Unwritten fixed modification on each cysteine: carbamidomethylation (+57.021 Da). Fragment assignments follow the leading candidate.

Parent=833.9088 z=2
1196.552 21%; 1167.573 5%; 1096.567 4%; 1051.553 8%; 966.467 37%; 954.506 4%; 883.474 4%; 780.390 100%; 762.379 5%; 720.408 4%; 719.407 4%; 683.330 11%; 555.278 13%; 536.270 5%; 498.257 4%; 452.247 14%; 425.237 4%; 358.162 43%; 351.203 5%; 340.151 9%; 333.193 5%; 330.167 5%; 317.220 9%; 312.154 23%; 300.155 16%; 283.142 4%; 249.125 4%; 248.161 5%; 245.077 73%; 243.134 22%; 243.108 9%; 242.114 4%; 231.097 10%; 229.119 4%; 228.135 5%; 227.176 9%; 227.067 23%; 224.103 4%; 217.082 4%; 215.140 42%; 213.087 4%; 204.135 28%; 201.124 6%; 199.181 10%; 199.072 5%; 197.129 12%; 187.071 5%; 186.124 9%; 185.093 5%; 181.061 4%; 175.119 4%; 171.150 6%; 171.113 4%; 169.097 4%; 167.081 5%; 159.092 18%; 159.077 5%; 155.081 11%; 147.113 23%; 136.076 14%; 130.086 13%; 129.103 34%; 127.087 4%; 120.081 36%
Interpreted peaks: 147.113 y1 | 248.161 y2 | 498.257 y4 | 555.278 y5 | 683.330 y7 | 780.390 y8 | 966.467 y9 | 1196.552 y11 | 245.077 b2 | 358.162 b3 | 129.103 y1-18 | 130.086 y1-17 | 762.379 y8-18 | 227.067 b2-18 | 340.151 b3-18 | 217.082 a2 | 330.167 a3 | 127.087 PG-28 internal | 155.081 PG internal | 197.129 IT-18 internal | 199.181 II-28 internal | 201.124 DI-28 internal | 213.087 TE-18 internal | 215.140 IT internal | 227.176 II internal | 229.119 DI internal | 231.097 TE internal | 283.142 PGAG internal | 136.076 Imm-Y | 159.092 Imm-W
ID: EDIITEWPGAGSYTK (good, 90%)
Modifications: none
Intensity explained: 67%
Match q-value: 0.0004
Protein: Uncharacterized protein (SMACR_01267, A0A8S9A063)
Location: 210-224
Precursor neutral mass: 1665.803 Da
Order not shown by the fragments: E1-D2, T5-E6, G9-A10, S12-Y13

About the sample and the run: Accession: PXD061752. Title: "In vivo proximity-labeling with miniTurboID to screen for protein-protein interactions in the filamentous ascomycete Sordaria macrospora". The material is from Sordaria macrospora. Sample details: material: mycelium, biotin affinity-enriched proteins; medium: Biomalt maize medium. Cleaved with trypsin. MS used: Q Exactive HF. Fragments with a clear isotope pattern were recalculated as singly charged ions.